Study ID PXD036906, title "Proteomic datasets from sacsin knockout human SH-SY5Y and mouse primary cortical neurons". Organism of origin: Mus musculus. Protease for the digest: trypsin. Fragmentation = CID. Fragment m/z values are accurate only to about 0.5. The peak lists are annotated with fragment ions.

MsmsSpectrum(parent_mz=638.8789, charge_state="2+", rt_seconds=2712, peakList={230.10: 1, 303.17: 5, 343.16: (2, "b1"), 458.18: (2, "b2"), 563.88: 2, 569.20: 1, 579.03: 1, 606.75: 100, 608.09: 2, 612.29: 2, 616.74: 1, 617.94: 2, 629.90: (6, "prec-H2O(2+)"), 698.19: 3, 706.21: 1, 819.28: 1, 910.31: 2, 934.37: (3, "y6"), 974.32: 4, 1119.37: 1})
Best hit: (tmt)-LDISENK(tmt) - 45%; else (tmt)-LDLSENK(tmt) - 45%
These differ only by I and L, which have the same mass.
Observed mass: 1275.743 Da